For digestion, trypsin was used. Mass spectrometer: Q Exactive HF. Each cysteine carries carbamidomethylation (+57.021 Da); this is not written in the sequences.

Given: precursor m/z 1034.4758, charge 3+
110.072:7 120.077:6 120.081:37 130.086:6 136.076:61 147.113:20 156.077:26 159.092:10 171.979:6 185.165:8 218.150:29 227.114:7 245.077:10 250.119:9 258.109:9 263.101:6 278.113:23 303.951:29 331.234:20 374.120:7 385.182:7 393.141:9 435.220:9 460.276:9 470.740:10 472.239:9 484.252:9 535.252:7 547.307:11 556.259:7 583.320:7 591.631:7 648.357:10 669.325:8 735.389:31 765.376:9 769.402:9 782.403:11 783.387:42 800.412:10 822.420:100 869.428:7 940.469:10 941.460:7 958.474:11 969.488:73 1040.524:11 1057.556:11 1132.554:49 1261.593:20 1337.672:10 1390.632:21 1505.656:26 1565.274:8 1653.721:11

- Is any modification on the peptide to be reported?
  No, none.

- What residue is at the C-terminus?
  Lysine, symbol K.

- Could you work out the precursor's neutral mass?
  That works out to 3100.406 Da: (m/z − 1.00728) × 3.

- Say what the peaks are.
  y1 = 147.113; y2 = 218.150; y3 = 331.234; y4 = 460.276; y5 = 547.307; y6 = 648.357; y7 = 735.389; y8 = 822.420; y9 = 969.488; y10 = 1132.554; y11 = 1261.593; y12 = 1390.632; y13 = 1505.656; b2 = 258.109; b4 = 472.239; b7 = 800.412; b10 = 1057.556; y1-NH3 = 130.086; b5-NH3 = 556.259; b6-H2O = 669.325; b7-H2O = 782.403; b7-NH3 = 783.387; b8-H2O = 869.428; b9-H2O = 940.469; b9-NH3 = 941.460; b10-NH3 = 1040.524; internal DE = 245.077; internal NY-CO = 250.119; internal DF = 263.101; internal NY = 278.113; internal DEE = 374.120; internal NYD = 393.141; imm F = 120.081; imm Y = 136.076

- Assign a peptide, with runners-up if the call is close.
  QETLTNISAVNYDFDEEYFSSTSELAK (secure, 99%)